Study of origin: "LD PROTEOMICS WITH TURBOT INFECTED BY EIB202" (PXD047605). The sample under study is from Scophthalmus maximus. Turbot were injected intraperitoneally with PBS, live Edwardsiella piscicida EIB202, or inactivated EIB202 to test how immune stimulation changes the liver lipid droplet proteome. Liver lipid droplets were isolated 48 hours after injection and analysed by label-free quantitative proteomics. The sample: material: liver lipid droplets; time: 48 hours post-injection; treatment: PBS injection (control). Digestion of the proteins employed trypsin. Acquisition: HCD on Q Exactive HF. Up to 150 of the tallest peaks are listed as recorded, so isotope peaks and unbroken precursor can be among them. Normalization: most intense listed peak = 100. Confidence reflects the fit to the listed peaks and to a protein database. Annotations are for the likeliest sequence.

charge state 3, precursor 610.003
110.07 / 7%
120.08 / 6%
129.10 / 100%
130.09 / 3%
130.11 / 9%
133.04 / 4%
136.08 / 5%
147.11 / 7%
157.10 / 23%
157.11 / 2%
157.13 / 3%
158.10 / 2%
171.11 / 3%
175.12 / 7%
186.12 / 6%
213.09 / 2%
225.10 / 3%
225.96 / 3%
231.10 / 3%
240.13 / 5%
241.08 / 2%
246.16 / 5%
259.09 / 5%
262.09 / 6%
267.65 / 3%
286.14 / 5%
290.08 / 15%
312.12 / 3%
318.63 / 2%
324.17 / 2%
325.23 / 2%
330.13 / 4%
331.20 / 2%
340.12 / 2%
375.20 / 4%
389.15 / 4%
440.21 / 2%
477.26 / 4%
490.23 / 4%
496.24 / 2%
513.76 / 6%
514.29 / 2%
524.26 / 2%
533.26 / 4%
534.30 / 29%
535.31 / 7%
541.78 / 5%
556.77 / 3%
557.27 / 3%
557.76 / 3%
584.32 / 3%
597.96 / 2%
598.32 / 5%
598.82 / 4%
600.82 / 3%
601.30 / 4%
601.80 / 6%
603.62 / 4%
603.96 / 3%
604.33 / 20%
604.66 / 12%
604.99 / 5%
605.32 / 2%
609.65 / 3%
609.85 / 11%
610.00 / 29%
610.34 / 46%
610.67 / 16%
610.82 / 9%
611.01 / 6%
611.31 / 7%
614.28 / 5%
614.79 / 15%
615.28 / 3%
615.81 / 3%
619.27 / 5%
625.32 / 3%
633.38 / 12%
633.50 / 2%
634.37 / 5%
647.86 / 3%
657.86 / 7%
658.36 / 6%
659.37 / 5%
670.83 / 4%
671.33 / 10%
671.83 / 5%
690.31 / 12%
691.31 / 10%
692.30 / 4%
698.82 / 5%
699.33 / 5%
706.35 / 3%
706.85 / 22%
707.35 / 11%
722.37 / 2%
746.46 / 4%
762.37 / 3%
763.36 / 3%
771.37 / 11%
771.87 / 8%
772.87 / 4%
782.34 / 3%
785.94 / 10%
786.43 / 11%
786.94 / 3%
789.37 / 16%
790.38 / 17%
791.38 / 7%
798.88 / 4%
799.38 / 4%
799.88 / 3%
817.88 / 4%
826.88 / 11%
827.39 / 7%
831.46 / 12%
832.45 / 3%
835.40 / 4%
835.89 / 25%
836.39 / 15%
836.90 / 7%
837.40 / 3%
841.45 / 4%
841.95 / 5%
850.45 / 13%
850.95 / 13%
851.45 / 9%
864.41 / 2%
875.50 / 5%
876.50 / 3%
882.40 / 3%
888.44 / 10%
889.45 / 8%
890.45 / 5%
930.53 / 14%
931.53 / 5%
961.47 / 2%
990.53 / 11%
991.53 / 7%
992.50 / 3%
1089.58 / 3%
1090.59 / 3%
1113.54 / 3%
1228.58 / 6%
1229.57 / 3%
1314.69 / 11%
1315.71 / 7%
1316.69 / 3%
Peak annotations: y_1 at 175.12; y_4 at 534.30; y_4^2 at 267.65; y_5 at 633.38; y_6 at 746.46; y_7 at 875.50; y_8 at 990.53; y_9 at 1089.58; y_11 at 1314.69; y_11^2 at 657.86; y_14^2 at 785.94; y_15^2 at 850.45; b_5 at 514.29; b_9^2 at 477.26; b_10^2 at 541.78; b_11^2 at 598.32; b_12^2 at 647.86; y_1-H2O at 157.11; y_10-NH3^2 at 600.82; y_15-H2O^2 at 841.45; y_15-NH3^2 at 841.95; b_2-H2O at 240.13; b_7-NH3 at 722.37; b_10-NH3^2 at 533.26; prec-NH3^3 at 604.33; prec^3 at 610.00; internal PQVD at 440.21; imm(Y) at 136.08; y_4 13C at 535.31; b_11^2 13C at 598.82; prec-NH3^3 13C at 604.66; prec-NH3^3 13C2 at 604.99; prec-NH3^3 13C3 at 605.32; prec^3 13C at 610.34; prec^3 13C2 at 610.67; prec^3 13C3 at 611.01; y_11^2 13C at 658.36; y_14^2 13C at 786.43; y_15^2 13C at 850.95; y_15^2 13C2 at 851.45; y_7 13C at 876.50; y_8 13C at 991.53; y_9 13C at 1090.59
Top candidate: KEAGKPQVDEIVPVYR - 99%
PTMs: none | Chemical formula: C82H134N22O25 | Calculated monoisotopic mass: 1826.9890 Da | Explained intensity: 34% | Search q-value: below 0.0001 | Precursor neutral mass: 1826.987 Da | Residues whose order the peaks leave open: A3-K5, P6-Q7, P13-Y15
Another precursor seems to contribute: GVEEAIDSHVVAEDEAR (3+, m/z 609.29): b_2 at 157.10; y_2 at 246.16; b_3 at 286.14; y_3 at 375.20; y_4 at 490.23; y_5 at 619.27; y_6 at 690.31; y_8 at 888.44